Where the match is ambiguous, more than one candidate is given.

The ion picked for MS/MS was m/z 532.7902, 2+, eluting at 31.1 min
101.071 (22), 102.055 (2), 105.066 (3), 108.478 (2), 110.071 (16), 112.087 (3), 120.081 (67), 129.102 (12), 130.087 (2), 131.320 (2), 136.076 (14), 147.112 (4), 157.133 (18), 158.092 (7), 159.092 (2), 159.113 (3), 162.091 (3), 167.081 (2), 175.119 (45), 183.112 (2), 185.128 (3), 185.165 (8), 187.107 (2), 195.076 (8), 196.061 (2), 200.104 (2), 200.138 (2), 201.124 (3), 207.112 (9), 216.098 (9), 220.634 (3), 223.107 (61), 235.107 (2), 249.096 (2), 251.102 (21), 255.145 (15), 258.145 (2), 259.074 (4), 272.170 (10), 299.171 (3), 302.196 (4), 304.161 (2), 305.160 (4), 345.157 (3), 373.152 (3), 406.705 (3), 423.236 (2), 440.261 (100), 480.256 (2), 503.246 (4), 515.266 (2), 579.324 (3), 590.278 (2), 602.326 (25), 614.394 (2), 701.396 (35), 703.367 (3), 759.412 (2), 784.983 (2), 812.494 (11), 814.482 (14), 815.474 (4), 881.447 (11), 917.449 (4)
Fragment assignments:
175.119 y1 +R
304.161 y2 +E
602.326 y5 +AQV
701.396 y6 +V
814.482 y7 +I
251.102 b2 +SY
158.092 y1-NH3
223.107 a2
299.171 int(VAQ)
101.071 imm. Q
102.055 imm. E
112.087 imm. R-NH3
136.076 imm. Y
Plausible peptides:
1) SYIVAQVER	secure
Modifications: none
Formula: C47H77N13O15
Theoretical neutral mass: 1063.5662 Da
Precursor error: -0.3 ppm
Share of listed intensity explained: 39%
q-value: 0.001
Species: Phaeodactylum tricornutum
Measured neutral mass: 1063.566 Da
Residues the ladder does not order: S1-Y2, A5-V7

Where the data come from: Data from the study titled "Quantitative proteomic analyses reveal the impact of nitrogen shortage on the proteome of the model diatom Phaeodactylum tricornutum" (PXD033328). Sample from Phaeodactylum tricornutum. Experimental condition: strain: Pt1 CCMP2561; material: cells; time: 7 days. The sample was digested using trypsin. Fragmentation by HCD; spectra measured on Q Exactive HF.